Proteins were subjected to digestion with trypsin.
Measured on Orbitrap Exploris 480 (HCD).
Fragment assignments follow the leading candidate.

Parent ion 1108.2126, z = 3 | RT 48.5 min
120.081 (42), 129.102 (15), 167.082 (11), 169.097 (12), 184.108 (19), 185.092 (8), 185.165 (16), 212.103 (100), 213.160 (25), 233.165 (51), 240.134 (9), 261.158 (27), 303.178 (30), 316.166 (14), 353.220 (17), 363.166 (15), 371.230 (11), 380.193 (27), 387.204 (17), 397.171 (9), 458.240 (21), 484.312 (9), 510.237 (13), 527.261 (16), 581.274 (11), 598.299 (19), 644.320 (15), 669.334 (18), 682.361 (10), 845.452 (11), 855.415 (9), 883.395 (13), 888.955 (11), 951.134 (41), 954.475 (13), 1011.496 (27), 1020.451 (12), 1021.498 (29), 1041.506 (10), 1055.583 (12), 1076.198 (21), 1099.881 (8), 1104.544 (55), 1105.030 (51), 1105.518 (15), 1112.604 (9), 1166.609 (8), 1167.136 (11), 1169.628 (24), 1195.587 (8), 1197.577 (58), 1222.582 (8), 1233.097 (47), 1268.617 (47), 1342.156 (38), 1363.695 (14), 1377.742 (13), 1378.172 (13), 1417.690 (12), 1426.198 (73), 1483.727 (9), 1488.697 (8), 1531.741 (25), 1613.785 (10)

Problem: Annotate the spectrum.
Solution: 845.45 y7+; 1055.58 y9+; 1112.60 y10+; 1169.63 y11+; 1363.70 y13+; 682.36 y13++; 888.96 y17++; 954.48 y18++; 1011.50 y19++; 1104.54 y20++; 1197.58 y21++; 1233.10 y22++; 1268.62 y23++; 1342.16 y24++; 1426.20 y26++; 1021.50 y28+++; 261.16 b2+; 1531.74 b28++; 129.10 y1-H2O+; 1417.69 y26-NH3++; 233.17 a2+; 169.10 int PA; 184.11 int PN-CO; 212.10 int PN; 316.17 int PAF; 380.19 int PNPA; 387.20 int PAFA; 458.24 int PAFAA; 527.26 int PNPAF; 598.30 int PNPAFA; 644.32 int PAFAAW; 120.08 imm F

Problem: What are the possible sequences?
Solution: FIPNPAFAAWWNMGNLEGHGGPLSQQQINK
P(correct): 99%